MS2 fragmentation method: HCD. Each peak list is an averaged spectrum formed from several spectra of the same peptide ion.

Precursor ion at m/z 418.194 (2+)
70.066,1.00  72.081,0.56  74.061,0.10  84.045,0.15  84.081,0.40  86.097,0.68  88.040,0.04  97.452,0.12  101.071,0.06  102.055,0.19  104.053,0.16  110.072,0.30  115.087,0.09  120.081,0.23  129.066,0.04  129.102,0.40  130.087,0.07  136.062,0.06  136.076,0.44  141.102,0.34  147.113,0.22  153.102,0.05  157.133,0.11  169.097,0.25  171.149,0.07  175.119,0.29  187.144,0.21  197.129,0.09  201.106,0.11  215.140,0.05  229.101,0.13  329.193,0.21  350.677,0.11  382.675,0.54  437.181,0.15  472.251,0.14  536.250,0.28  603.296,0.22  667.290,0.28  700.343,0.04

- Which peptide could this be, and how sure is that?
    APMVM[Oxidation]DR: 0.99

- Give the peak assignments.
  70.066 [imm(P)] | 72.081 [imm(V)] | 88.040 [imm(D)] | 104.053 [imm(M)] | 141.102 [a2] | 169.097 [b2] | 175.119 [y1] | 201.106 [internal-PM-CO] | 229.101 [internal-PM] | 350.677 [y6-CH4SO(2+)] | 382.675 [y6(2+)] | 437.181 [y3] | 472.251 [y4-CH4SO] | 536.250 [y4] | 603.296 [y5-CH4SO] | 667.290 [y5] | 700.343 [y6-CH4SO]

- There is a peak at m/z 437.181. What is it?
  The identity of the m/z 437.181 peak is y3: the last 3 residues (MDR), charge 1+.